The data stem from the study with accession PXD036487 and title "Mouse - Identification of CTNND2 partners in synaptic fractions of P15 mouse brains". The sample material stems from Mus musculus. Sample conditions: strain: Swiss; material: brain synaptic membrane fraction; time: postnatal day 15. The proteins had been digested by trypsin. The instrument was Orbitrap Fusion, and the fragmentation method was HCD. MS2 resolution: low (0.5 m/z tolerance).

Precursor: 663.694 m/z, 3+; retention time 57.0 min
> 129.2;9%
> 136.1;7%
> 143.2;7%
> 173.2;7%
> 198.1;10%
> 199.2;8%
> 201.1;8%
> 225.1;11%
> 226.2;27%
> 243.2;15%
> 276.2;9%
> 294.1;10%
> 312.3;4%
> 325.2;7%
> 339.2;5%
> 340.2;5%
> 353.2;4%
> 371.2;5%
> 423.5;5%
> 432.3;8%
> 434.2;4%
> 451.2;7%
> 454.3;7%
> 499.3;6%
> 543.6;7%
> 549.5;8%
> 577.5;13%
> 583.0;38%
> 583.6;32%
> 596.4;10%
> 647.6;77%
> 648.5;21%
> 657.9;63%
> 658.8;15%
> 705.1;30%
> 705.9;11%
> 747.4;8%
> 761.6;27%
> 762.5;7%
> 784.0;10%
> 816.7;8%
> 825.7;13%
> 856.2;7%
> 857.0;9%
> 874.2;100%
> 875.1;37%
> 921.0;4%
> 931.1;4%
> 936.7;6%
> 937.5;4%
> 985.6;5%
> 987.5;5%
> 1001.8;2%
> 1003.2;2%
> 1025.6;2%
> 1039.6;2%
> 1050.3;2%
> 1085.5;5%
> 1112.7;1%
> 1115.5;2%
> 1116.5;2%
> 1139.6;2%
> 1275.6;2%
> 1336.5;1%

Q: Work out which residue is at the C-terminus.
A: R (arginine).

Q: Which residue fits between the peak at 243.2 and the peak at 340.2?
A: The gap equals 97.0 and corresponds to proline (P), which has a residue mass of 97.1.

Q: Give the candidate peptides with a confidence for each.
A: QNPQIDPVSFPPQRLPR (0.99)

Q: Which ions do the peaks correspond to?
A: b2-H2O (225.1), b2-NH3 (226.2), b2 (243.2), a3 (312.3), b3 (340.2), y7^2 or y11^3 (432.3), b4-NH3 (451.2), y9^2 (549.5), y15^3 (583.0), y11^2 (647.6), prec-H2O^3 (657.9), y12^2 (705.1), y13^2 (761.6), y14^2 (825.7), y15^2 (874.2), y16^2 (931.1), y11-H2O (1275.6)

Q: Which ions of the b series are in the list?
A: b2 and b3.

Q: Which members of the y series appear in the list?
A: y9, y11, y12, y13, y14, y15 and y16.

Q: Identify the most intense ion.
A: What appears at m/z 874.2 is y15^2, namely the last 15 residues (PQIDPVSFPPQRLPR), charge 2+.